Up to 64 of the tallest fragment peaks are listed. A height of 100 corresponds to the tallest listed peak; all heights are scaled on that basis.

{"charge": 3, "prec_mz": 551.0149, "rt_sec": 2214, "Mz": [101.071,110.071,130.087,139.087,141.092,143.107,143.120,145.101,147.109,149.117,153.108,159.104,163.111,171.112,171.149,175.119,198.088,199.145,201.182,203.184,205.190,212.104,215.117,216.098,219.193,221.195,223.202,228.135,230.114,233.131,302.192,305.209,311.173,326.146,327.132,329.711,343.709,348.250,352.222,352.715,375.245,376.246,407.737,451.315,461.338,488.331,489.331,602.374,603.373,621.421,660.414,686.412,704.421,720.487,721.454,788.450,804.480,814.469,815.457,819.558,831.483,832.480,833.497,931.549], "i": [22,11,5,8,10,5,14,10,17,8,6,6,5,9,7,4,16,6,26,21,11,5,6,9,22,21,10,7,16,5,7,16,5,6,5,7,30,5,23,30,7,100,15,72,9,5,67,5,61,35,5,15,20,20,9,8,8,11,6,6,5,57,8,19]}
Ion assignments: y_1 +K[iTRAQ8plex] = 451.315, y_3 +AV = 621.421, y_4 +V = 720.487, y_5 +V = 819.558, b_1 +[iTRAQ8plex]-A = 376.246, b_2 +I = 489.331, b_3 +N = 603.373, b_4 +T = 704.421, b_5 +Q = 832.480, b_6 +V = 931.549, b_4-H2O = 686.412, b_5-H2O = 814.469, b_5-NH3 = 815.457, a_1 = 348.250, a_2 = 461.338, a_5 = 804.480, int VA = 171.112, int VV-CO = 171.149, int NT-H2O = 198.088, int VV = 199.145, int TQ-H2O = 212.104, int NT = 216.098, int IN = 228.135, int TQ = 230.114, Q immonium = 101.071, cleaved tag = 305.209
Call: [iTRAQ8plex]-AINTQVVAVK[iTRAQ8plex]
ID confidence: high
Alternatives: none found
Modifications: an iTRAQ 8-plex tag on the N-terminus and an iTRAQ 8-plex tag on K10
Calculated monoisotopic mass: 1650.0290 Da
Error: -3.7 ppm
Matched intensity: 60%
Backbone bonds with an ion: 8 of 9
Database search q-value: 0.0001
Protein match: Huntingtin-interacting protein 1 (HIP1, A0A8C2S0Y4)
Observed mass: 1650.023 Da
Stretches of unproven order: A8-V9

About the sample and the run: This one is from Capra hircus. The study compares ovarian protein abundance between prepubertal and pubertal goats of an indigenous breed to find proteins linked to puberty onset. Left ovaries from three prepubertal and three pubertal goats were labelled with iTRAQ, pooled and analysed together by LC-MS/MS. Experimental condition: strain: Anhui white goat; material: ovary; itraq mix: prepubertal and pubertal ovaries. Peptides were produced with trypsin as the protease. Note that the instrument was Q Exactive HF.